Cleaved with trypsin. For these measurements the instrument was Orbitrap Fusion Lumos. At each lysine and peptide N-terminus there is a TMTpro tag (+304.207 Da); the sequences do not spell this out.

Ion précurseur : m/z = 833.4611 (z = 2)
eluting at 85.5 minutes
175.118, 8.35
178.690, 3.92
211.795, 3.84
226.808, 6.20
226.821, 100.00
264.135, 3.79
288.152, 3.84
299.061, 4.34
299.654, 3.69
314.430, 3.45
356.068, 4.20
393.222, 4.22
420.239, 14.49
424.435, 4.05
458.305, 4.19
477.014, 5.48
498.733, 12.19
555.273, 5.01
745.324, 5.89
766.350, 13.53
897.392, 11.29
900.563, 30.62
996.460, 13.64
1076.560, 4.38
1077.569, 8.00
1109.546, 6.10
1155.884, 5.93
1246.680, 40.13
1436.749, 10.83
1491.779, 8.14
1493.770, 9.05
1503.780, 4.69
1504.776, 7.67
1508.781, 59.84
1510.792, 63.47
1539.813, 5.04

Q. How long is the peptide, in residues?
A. Residue count: 13.

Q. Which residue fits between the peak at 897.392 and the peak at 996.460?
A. The interval measures 99.068 and matches valine (V), residue mass 99.068.

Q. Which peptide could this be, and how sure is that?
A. DSGSDMVLVGLLR
Estimated probability: 0.99
Close rivals: nothing close

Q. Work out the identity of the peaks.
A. 175.118 is y1 +R; 458.305 is y4 +GLL; 900.563 is y8; 1246.680 is y12; 420.239 is b1 +D; 766.350 is b5; 897.392 is b6 +M; 996.460 is b7 +V; 1109.546 is b8 +L; 1491.779 is b12

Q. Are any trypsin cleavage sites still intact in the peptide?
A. No missed cleavages.

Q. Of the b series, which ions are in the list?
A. b1, b5, b6, b7, b8 and b12.

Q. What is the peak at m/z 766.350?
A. m/z 766.350 = b5; the first 5 residues (DSGSD), charge 1+.